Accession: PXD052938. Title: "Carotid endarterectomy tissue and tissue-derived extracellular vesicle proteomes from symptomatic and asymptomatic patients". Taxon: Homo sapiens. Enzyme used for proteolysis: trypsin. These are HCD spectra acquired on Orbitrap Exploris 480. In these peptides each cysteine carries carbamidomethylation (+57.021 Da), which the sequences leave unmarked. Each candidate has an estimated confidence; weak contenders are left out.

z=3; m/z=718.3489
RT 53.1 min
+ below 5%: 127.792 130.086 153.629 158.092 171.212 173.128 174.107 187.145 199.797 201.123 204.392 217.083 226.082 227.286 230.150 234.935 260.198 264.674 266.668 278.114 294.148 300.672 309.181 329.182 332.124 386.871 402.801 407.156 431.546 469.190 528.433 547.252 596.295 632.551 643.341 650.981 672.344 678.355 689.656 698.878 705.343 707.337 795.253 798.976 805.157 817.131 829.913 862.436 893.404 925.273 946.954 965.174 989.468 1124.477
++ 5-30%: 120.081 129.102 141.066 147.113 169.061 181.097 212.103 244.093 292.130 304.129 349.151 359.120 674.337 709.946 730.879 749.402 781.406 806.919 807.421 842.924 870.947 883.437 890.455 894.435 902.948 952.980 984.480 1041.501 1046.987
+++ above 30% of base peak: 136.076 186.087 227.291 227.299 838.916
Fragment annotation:
y1 +K	147.113
y2 +M[Oxidation]	294.148
y7	893.404
y11^2	674.337
y12^2 +I	730.879
y13^2 +T	781.406
y14^2 +D	838.916
y15^2 +Q	902.948
y16^2 +Y	984.480
y17^2 +N	1041.501
b2 +AN	186.087
b3 +Y	349.151
y1-H2O	129.102
y1-NH3	130.086
y2-CH4SO	230.150
y12-CH4SO^2	698.878
y13-CH4SO^2	749.402
y14-CH4SO^2	806.919
y14-H2O^2	829.913
y15-CH4SO^2	870.947
y15-NH3^2	894.435
b2-NH3	169.061
b3-NH3	332.124
a2	158.092
YQD internal	407.156
imm. Y	136.076
y14-CH4SO^2 isotope	807.421
Candidate: ANYQDTIGRLQDEIQNM[Oxidation]K, confident, 99%
Modified residues: oxidation on M17; Molecular formula: C89H145N27O33S; Calculated mass: 2152.0219 Da; Explained intensity: 43%; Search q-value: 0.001; Source protein: Vimentin (VIM, P08670); Position in protein: 356-373; Neutral mass: 2152.025 Da